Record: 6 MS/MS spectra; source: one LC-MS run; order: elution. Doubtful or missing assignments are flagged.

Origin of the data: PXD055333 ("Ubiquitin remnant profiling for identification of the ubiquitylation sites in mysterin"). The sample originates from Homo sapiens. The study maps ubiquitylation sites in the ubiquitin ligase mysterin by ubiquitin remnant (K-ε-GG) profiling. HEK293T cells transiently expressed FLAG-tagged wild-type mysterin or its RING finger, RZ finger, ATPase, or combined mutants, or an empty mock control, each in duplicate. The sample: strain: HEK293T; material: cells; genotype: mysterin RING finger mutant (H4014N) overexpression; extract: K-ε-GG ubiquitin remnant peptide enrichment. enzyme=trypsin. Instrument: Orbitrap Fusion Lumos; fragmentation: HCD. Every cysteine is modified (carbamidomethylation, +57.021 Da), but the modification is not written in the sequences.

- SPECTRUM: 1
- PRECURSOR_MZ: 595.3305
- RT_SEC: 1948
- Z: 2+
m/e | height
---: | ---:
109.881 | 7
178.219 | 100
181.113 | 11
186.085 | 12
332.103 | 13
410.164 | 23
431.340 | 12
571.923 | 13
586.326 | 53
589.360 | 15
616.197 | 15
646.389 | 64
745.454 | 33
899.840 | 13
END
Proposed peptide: QGSATVGLK[+114.0429]SK, high, 85% / QGSATVGLKSK[+114.0429], very low, 5%
Identified fragments, taking the likeliest candidate:
m/z 186.085: b2
m/z 586.326: parent-H2O^2
m/z 589.360: y4
m/z 646.389: y5
m/z 745.454: y6

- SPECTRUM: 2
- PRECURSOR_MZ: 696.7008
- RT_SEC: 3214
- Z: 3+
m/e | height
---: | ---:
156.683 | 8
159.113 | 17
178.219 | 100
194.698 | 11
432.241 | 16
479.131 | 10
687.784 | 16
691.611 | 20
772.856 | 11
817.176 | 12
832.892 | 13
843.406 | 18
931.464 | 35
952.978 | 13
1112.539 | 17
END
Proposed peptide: LLK[+114.0429]GAEHITTYTFNTHK, low, 60%
Identified fragments:
m/z 432.241: b7^2
m/z 931.464: y15^2
m/z 1112.539: y9

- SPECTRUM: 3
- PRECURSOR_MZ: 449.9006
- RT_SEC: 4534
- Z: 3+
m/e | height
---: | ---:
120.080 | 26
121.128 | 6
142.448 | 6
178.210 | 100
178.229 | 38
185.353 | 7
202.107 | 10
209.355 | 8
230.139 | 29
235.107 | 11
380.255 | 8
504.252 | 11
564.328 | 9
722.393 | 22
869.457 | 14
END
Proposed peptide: MSFLFSAFK[+114.0429]R, high, 90%
Identified fragments:
m/z 120.080: imm. F
m/z 564.328: y3
m/z 722.393: y5
m/z 869.457: y6

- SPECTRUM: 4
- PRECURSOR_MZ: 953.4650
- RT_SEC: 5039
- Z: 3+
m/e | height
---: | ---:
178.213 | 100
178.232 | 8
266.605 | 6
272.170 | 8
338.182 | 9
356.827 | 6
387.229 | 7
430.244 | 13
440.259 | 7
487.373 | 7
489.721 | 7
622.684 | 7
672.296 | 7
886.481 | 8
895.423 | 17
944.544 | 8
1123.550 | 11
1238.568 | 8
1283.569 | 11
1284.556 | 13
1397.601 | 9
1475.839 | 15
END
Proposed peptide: KLECLK[+114.0429]SLDLFNCEVTNLNDYR, low, 55% / K[+114.0429]LECLKSLDLFNCEVTNLNDYR, very low, 30%
Identified fragments, taking the likeliest candidate:
m/z 338.182: y2
m/z 886.481: b6
m/z 895.423: y7
m/z 1123.550: y9
m/z 1283.569: y10
m/z 1397.601: y11

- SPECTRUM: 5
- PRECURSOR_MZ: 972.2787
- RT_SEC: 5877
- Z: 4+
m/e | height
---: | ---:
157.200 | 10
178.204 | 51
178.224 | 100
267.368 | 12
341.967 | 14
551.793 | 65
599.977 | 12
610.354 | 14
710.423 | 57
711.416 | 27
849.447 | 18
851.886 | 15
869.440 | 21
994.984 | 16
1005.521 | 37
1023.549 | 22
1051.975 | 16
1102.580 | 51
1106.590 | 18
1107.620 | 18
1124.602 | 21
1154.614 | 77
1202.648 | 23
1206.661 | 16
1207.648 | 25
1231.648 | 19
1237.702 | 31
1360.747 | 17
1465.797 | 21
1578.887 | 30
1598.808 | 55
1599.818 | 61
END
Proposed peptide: VYSPHVLNLTLIDLPGITK[+114.0429]VPVGDQPPDIEYQIK, high, 90%
Identified fragments:
m/z 551.793: y9^2
m/z 610.354: b11-H2O^2
m/z 710.423: int. PGITK[+114.0429]V
m/z 849.447: y15^2
m/z 1005.521: y8
m/z 1023.549: b9
m/z 1102.580: y9
m/z 1106.590: b10-H2O
m/z 1124.602: b10
m/z 1154.614: y20^2
m/z 1202.648: y21-NH3^2
m/z 1237.702: b11
m/z 1465.797: b13
m/z 1578.887: b14
m/z 1598.808: y14
m/z 1599.818: y14+i

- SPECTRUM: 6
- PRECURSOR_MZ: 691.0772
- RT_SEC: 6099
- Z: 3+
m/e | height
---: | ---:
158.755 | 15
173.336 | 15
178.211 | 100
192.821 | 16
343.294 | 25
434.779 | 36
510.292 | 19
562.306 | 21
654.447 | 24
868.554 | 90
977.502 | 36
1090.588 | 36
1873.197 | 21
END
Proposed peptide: TGSGK[+114.0429]TLAFLIPAVELIVK, low, 60%
Identified fragments:
m/z 434.779: y8^2
m/z 510.292: int. PAVEL
m/z 868.554: y8
m/z 977.502: b9
m/z 1090.588: b10